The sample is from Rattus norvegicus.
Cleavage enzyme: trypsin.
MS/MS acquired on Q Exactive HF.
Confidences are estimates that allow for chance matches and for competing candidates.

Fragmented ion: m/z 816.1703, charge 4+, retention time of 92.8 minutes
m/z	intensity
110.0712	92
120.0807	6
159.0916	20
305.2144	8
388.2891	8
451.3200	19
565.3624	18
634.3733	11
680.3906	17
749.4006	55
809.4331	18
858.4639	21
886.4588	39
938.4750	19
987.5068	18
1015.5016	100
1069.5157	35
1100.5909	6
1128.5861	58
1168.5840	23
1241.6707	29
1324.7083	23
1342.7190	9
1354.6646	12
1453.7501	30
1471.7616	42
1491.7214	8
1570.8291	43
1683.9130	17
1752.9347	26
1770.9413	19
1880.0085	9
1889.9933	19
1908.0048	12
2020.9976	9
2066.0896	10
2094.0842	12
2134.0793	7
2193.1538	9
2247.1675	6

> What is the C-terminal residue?
K, lysine.

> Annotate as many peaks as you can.
y1+ (451.3200), y2+ (565.3624), y3+ (680.3906), y4+ (809.4331), y5+ (938.4750), y6+ (1069.5157), y7+ (1168.5840), y8+ (1354.6646), y9+ (1491.7214), y14+ (2020.9976), y15+ (2134.0793), y16+ (2247.1675), b3+ (634.3733), b4+ (749.4006), b5+ (886.4588), b6+ (1015.5016), b7+ (1128.5861), b8+ (1241.6707), b9+ (1342.7190), b10+ (1471.7616), b11+ (1570.8291), b12+ (1683.9130), b13+ (1770.9413), b14+ (1908.0048), b15+ (2094.0842), b16+ (2193.1538), b9-H2O+ (1324.7083), b10-H2O+ (1453.7501), b13-H2O+ (1752.9347), b14-H2O+ (1889.9933), a5+ (858.4639), a6+ (987.5068), a7+ (1100.5909), a14+ (1880.0085), a15+ (2066.0896), Imm-H (110.0712), Imm-W (159.0916), whole tag (305.2144)

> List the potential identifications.
#1 (tmtpro)-TVEDHELLTEVLSHWVMEEDNK(tmtpro) (99%)

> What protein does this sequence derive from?
Growth factor receptor-bound protein 14 (Grb14, O88900), residues 161 to 182.

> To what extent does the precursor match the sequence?
Theory gives m/z 816.1703; the error is then 0.0 ppm.